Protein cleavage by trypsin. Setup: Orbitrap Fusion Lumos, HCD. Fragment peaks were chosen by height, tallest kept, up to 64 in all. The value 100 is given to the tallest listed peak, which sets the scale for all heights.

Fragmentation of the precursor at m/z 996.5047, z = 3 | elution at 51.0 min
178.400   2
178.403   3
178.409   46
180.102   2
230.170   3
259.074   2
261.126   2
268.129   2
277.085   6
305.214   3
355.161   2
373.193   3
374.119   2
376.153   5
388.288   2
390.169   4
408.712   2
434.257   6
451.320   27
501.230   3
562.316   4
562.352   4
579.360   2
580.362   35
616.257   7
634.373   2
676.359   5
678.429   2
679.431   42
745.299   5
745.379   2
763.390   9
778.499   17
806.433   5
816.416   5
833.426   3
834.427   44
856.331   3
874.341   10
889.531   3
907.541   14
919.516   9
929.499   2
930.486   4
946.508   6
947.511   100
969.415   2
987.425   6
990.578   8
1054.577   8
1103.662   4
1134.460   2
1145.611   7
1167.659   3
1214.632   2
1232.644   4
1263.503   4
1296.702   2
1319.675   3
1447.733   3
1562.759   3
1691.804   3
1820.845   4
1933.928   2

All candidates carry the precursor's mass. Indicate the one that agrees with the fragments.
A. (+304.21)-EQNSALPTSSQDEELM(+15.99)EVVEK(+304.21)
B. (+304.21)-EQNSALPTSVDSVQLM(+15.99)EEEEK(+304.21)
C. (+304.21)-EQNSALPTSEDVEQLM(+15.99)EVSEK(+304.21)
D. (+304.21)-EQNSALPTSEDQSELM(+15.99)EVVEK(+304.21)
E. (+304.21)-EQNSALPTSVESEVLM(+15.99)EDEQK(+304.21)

A

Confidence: secure, 99%
What each peak is: 451.320: y1 +K(+304.21), 580.362: y2 +E, 679.431: y3 +V, 778.499: y4 +V, 907.541: y5 +E, 1054.577: y6 +M(+15.99), 1167.659: y7 +L, 1296.702: y8 +E, 434.257: b1 +(+304.21)-E, 562.316: b2 +Q, 676.359: b3 +N, 763.390: b4 +S, 834.427: b5 +A, 947.511: b6 +L, 1145.611: b8 +PT, 1232.644: b9 +S, 1319.675: b10 +S, 1447.733: b11 +Q, 1562.759: b12 +D, 1691.804: b13 +E, 1820.845: b14 +E, 1933.928: b15 +L, 562.352: y2-H2O, 889.531: y5-H2O, 990.578: y6-CH4SO, 1103.662: y7-CH4SO, 745.379: b4-H2O, 816.416: b5-H2O, 929.499: b6-H2O, 930.486: b6-NH3, 1214.632: b9-H2O, 806.433: a5, 919.516: a6, 259.074: int. M(+15.99)E-H2O, 261.126: int. LM(+15.99), 277.085: int. M(+15.99)E, 374.119: int. DEE, 376.153: int. M(+15.99)EV, 390.169: int. ELM(+15.99), 501.230: int. PTSSQ, 616.257: int. PTSSQD, 305.214: whole tag